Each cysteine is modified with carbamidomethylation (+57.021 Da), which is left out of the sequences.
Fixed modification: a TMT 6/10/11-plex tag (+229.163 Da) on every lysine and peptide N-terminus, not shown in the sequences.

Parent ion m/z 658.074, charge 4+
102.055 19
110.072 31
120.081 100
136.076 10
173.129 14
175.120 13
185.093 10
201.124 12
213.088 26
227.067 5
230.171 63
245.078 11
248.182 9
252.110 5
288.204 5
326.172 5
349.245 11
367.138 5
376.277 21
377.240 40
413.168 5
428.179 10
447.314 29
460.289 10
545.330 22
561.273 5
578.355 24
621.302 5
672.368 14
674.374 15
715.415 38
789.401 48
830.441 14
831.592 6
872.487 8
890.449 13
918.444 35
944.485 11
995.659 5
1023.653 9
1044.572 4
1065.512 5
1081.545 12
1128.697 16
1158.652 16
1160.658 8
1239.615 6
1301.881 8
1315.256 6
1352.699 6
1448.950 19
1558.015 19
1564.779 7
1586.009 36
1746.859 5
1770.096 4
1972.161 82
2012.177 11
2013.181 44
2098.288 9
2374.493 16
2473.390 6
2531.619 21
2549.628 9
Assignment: FPAEDEFPDLSAHNN(deam)HMAK [0.98]
Formula: C111[13C]8H175N27[15N]2O36S; Calculated mass: 2628.2684 Da; Share of listed intensity explained: 60%; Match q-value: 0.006; Protein match: Creatine kinase B-type (CKB, P12277); Residues: 14-32; Species: Homo sapiens; Order taken from the database: P2-A3, P8-D9, S11-A12
Fragment matches: 376.277 -> y1, 447.314 -> y2, 578.355 -> y3, 715.415 -> y4, 830.441 -> y5, 944.485 -> y6, 1081.545 -> y7, 1239.615 -> y9, 1352.699 -> y10, 1564.779 -> y12, 377.240 -> b1, 545.330 -> b3, 674.374 -> b4, 789.401 -> b5, 918.444 -> b6, 1065.512 -> b7, 349.245 -> a1, 890.449 -> a6, 173.129 -> int(LS-28), 185.093 -> int(PD-28), 201.124 -> int(LS), 213.088 -> int(PD), 227.067 -> int(ED-18), 245.078 -> int(ED), 252.110 -> int(HN), 326.172 -> int(PDL), 367.138 -> int(HNN(deam)), 413.168 -> int(PAED), 621.302 -> int(PDLSAH), 102.055 -> imm. E, 110.072 -> imm. H, 120.081 -> imm. F, 230.171 -> intact tag

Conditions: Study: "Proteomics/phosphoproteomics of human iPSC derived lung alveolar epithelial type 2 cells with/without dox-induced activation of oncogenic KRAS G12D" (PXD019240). The sample under study is from Homo sapiens. Sample details: strain: iPSC line with NKX2-1 GFP and SFTPC tdTomato reporters; material: iPSC-derived alveolar epithelial type 2 cells; genotype: doxycycline-inducible KRAS G12D in AAVS1; extract: whole proteome; tmt mix: doxycycline vs vehicle. Enzyme used for proteolysis: trypsin. MS instrument: Q Exactive HF-X. Fragments with a clear isotope pattern were recalculated as singly charged ions.